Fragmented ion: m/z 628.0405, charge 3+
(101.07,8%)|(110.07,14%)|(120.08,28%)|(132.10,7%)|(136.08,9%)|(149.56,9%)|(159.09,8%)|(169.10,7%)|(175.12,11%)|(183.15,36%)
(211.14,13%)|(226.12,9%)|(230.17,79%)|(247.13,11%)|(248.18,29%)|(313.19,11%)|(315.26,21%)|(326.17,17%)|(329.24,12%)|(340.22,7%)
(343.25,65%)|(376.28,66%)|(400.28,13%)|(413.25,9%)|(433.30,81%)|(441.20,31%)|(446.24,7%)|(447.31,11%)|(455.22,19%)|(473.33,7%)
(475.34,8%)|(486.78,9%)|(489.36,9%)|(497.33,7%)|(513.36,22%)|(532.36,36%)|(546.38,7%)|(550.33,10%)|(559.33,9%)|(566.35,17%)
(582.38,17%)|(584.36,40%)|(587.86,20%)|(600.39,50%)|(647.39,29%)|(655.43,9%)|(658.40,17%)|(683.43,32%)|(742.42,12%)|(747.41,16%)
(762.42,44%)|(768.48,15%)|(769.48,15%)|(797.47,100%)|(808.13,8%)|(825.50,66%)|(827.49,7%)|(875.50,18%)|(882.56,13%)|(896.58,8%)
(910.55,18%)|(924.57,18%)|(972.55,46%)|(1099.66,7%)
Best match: (tmt)-IPGSVNIPLDDVGK(tmt) (confidence 99%)
Mods: a TMT 6/10/11-plex tag on the N-terminus and a TMT 6/10/11-plex tag on K14 | Molecular formula: C79[13C]8H146N18[15N]2O25 | Theoretical neutral mass: 1881.0977 Da | Matched intensity: 61% | Cleavages seen: 12 of 13 | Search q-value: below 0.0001 | Protein match: Sulfurtransferase (TSTD3, A0A4X1VIK4) | Neutral mass: 1881.100 Da | Residues the ladder does not order: P2-G3
Matched peaks:
797.47: b6+
433.30: y2+
230.17: cleaved tag
376.28: y1+
343.25: b1+
972.55: y7+
762.42: y5+
584.36: b4+
183.15: int(IP-CO)
532.36: y3+
683.43: b5+
441.20: int(PLDD)
647.39: y4+
315.26: a1+
455.22: int(PGSVN)
875.50: y6+
910.55: b7+
326.17: int(PLD)
566.35: b4-H2O+
769.48: a6+
211.14: int(IP)
882.56: a7+
655.43: a5+
486.78: y7++
497.33: b3+

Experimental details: The sample under study is from Sus scrofa domesticus. Sample conditions: strain: Large White; material: myocardial tissue. The protease here was trypsin. MS/MS on Orbitrap Fusion, fragmentation by HCD.